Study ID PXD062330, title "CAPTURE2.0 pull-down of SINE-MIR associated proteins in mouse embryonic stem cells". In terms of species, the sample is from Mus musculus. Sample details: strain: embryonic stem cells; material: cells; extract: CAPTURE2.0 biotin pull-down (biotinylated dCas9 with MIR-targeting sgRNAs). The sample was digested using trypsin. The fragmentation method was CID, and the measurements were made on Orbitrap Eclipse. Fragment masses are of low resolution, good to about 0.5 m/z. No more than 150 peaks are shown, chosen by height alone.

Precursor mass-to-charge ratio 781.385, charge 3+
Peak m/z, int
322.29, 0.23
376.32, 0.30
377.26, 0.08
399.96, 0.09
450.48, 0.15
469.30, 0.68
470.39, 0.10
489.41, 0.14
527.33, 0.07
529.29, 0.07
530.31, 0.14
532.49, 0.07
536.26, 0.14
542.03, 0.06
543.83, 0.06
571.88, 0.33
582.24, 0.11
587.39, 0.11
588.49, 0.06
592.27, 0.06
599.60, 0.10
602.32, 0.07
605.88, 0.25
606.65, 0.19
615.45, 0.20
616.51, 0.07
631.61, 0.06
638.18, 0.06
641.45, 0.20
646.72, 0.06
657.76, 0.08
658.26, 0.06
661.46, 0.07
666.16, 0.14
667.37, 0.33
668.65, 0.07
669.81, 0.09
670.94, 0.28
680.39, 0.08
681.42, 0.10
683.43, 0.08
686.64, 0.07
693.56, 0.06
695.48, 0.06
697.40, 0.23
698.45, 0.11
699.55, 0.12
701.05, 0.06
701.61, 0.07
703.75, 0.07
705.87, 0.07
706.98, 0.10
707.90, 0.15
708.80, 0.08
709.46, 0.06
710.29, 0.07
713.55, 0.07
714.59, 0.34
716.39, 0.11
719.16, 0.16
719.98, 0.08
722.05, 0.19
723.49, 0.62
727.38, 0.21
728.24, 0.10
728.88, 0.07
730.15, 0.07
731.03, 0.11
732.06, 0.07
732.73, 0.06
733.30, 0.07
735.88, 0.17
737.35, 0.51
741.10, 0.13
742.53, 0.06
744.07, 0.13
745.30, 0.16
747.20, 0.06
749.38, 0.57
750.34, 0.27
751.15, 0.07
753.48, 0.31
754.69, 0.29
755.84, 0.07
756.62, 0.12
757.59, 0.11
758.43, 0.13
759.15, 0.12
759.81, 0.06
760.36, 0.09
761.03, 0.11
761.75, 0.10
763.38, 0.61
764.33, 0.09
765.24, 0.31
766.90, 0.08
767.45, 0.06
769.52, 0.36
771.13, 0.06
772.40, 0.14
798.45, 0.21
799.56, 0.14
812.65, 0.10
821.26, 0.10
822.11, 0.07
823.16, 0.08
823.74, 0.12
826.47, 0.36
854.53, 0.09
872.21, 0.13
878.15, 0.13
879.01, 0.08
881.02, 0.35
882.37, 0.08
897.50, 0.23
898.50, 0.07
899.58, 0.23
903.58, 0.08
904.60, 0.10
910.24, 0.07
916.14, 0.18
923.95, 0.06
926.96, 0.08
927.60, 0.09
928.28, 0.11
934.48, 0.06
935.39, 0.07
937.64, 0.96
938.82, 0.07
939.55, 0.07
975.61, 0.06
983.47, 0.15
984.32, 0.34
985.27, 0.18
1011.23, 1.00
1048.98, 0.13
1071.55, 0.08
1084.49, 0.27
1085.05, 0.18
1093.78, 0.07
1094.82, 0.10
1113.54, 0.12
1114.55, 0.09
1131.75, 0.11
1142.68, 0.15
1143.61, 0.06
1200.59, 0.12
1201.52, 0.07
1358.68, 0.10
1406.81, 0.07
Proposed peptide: [TMT6plex]-QQLQATGDASESAEDIFFR
Probability correct: 99%
Other possibilities: none
Mods: a TMT 6/10/11-plex tag on the N-terminus | Elemental formula: C98[13C]4H157N26[15N]O36 | Monoisotopic mass: 2341.1389 Da | Share of listed intensity explained: 34% | Bonds covered: 14 of 18 | Protein match: Splicing factor Cactin (Cactin, Q9CS00) | Protein positions: 604-622 | Species: Mus musculus | Neutral mass: 2341.133 Da
Marked peaks:
y2+: 322.29
y3+: 469.30
y5+: 697.40
y6+: 826.47
y7+: 897.50
y9+: 1113.54
y10+: 1200.59
b4+: 727.38
b5+: 798.45
b6+: 899.58
b8+: 1071.55
b9+: 1142.68
b9++: 571.88
b10++: 615.45
b11+: 1358.68
b12++: 723.49
b13++: 759.15
b15++: 881.02
b16++: 937.64
b17++: 1011.23
b18++: 1084.49
b4-H2O+: 709.46
b7-NH3+: 939.55
b12-H2O++: 714.59
y3+ M+1: 470.39
y5+ M+1: 698.45
b4+ M+1: 728.24
y7+ M+1: 898.50
y9+ M+1: 1114.55
b9+ M+1: 1143.61
y10+ M+1: 1201.52